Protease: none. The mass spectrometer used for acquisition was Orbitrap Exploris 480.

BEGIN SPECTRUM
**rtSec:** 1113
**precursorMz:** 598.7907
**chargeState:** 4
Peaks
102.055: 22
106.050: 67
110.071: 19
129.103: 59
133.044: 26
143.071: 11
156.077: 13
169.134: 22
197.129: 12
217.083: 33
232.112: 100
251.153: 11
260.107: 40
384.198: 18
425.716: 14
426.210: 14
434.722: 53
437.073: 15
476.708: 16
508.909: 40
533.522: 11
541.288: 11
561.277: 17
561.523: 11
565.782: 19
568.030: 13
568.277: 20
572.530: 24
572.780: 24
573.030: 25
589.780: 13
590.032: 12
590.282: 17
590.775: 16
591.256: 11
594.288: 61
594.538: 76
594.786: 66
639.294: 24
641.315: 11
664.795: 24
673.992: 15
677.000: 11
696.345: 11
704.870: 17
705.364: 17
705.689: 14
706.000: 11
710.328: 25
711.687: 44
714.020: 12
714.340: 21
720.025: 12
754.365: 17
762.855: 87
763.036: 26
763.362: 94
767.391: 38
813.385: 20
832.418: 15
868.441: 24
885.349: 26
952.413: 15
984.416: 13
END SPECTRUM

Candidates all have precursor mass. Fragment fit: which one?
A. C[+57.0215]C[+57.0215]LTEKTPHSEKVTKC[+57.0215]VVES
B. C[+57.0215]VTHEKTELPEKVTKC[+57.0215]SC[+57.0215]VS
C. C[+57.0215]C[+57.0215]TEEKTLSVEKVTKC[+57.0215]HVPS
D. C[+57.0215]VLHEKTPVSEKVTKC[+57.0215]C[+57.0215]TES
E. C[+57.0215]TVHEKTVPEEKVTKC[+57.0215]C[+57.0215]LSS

Selected: D, C[+57.0215]VLHEKTPVSEKVTKC[+57.0215]C[+57.0215]TES.

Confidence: near certain, 99%
Interpreted peaks:
  232.112 a2
  763.362 y13++ iso1
  762.855 y13++
  594.538 precursor-NH3++++
  106.050 y1
  594.786 precursor-NH3++++ iso1
  594.288 precursor-H2O++++
  434.722 b7++
  711.687 y18+++
  508.909 y13+++
  260.107 b2
  767.391 b6
  217.083 y2-H2O
  133.044 a1
  885.349 y7
  763.036 b19+++
  639.294 b5
  664.795 y11++
  868.441 b7
  102.055 immonium E
  169.134 internal PV-CO
  714.340 y12++
  813.385 y14++
  110.071 immonium H
  384.198 b6++
  704.870 b12++
  673.992 y17+++
  425.716 b7-H2O++
  426.210 b7-NH3++
  984.416 y8
  197.129 internal PV
  720.025 b18+++
  251.153 internal LH